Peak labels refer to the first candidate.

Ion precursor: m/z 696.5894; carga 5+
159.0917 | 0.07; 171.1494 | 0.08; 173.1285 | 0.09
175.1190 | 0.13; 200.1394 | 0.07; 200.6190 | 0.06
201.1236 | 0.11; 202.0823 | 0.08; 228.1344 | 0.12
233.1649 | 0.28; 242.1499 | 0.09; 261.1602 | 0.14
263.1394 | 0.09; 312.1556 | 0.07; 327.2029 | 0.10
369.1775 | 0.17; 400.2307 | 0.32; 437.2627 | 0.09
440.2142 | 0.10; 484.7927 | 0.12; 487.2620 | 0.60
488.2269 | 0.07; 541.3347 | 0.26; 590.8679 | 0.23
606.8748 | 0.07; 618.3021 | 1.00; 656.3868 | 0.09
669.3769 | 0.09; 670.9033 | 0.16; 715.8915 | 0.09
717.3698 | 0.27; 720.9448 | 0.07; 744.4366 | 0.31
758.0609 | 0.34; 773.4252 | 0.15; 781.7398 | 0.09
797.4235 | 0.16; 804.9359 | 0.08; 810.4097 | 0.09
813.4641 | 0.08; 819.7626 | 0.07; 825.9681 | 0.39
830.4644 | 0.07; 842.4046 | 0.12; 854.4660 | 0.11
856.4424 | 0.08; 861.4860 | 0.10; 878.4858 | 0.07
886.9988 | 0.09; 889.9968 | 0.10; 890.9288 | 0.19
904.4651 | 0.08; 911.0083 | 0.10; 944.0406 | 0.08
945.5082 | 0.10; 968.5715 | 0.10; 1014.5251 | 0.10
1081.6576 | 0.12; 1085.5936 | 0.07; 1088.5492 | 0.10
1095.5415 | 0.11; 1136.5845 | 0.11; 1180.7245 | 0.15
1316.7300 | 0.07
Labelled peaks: 175.1190 (y1 +R), 400.2307 (y3 +PQ), 200.6190 (y3(2+)), 487.2620 (y4 +S), 618.3021 (y5 +M), 717.3698 (y6 +V), 1088.5492 (y10), 715.8915 (y13(2+) +TLK), 797.4235 (y14(2+) +Y), 261.1602 (b2 +FL), 720.9448 (b13(2+)), 886.9988 (b16(2+) +MSN), 878.4858 (b16-17(2+)), 1316.7300 (b24-17(2+)), 233.1649 (a2)
Proposed peptides:
  FLPVKKSSDLLLVMSNLYTLKNGSLVMSPQR | probable
Mods: none
Chemical formula: C157H264N40O44S2
Error: +0.4 ppm
Explained intensity: 37%
Bonds covered: 11 of 30
Measured neutral mass: 3477.911 Da
Order not fixed by the main ion series: F1-L2, P3-V13, M14-N16, T19-K21, N22-L25, P29-Q30

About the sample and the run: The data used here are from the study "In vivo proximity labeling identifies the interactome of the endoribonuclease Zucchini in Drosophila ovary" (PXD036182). The sample was obtained from Drosophila melanogaster. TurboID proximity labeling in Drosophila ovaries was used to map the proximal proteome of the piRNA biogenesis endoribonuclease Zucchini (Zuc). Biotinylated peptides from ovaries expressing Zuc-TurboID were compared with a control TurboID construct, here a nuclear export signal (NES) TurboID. Sample conditions: material: ovary; genotype: transgenic Zucchini-TurboID; treatment: bait: Zucchini-TurboID; extract: streptavidin-enriched biotinylated peptides. Protease: trypsin. The mass spectrometer used was Orbitrap Eclipse, with HCD as the fragmentation method.